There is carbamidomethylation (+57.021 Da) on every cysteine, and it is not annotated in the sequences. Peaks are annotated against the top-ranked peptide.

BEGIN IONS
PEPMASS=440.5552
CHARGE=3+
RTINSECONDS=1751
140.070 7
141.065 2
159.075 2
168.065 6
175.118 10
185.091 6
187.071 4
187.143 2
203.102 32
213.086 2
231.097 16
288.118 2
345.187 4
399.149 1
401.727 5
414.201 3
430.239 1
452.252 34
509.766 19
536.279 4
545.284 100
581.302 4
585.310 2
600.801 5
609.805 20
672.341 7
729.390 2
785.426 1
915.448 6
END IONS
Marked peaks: 159.075 [int(AD-CO)] | 175.118 [y1] | 187.071 [int(AD)] | 203.102 [a2] | 213.086 [b2-H2O] | 231.097 [b2] | 288.118 [int(ADT)] | 345.187 [y6++] | 399.149 [b4-H2O] | 401.727 [y7++] | 452.252 [y8++] | 509.766 [y9++] | 536.279 [y10-H2O++] | 545.284 [y10++] | 585.310 [y5-NH3] | 600.801 [y11-H2O++] | 609.805 [y11++] | 672.341 [y6-NH3] | 785.426 [y7-NH3]
Likeliest peptide: TEADTISGRVDR (prob. 0.99)
Modified residues: none
Chemical formula: C52H90N18O22
Intensity explained: 88%
Backbone bonds with an ion: 7 of 11
Taxon: Homo sapiens
Measured neutral mass: 1318.644 Da

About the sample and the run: organism=Homo sapiens. Enzymatic digestion was performed using trypsin. Fragmentation: HCD.